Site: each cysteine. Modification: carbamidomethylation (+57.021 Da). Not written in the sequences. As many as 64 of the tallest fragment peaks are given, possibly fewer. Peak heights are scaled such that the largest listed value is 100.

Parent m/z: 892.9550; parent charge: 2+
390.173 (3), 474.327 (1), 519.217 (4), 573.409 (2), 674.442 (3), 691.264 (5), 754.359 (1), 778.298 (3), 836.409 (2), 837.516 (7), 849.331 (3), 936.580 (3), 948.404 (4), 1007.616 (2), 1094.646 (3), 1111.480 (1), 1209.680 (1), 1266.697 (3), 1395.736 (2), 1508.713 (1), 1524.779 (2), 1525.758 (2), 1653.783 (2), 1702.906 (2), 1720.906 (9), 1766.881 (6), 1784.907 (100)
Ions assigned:
b3	390.173
y4	474.327
b4	519.217
y6	674.442
b6	691.264
b7	778.298
y15²⁺	836.409
y7	837.516
b8	849.331
y8	936.580
b9	948.404
y9	1007.616
y10	1094.646
b10	1111.480
y11	1209.680
y12	1266.697
y13	1395.736
y14	1524.779
y15-H2O	1653.783
p	1784.907
Putative peptide: LM(ox)EEGDSAVYTVTLLK (0.99)
Modifications: oxidation on M2
Elemental formula: C78H129N17O28S
Theoretical neutral mass: 1783.8914 Da
Bond coverage: 11 of 15
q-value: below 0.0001

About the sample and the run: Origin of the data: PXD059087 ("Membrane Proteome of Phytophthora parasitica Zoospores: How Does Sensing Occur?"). Sample origin: Phytophthora nicotianae. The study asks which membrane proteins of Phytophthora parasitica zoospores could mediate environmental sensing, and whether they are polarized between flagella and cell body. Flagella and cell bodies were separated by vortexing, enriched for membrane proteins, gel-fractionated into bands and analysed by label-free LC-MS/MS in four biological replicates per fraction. Sample conditions: material: zoospore flagella membrane fraction; time: zoospore stage; medium: V8 liquid medium, then 2% water agar for 7 days, zoospores released in water; extract: membrane-enriched (Mem-PER), SDS-PAGE gel band in-gel tryptic digest. Protease used: trypsin. The measurements were made on timsTOF Pro.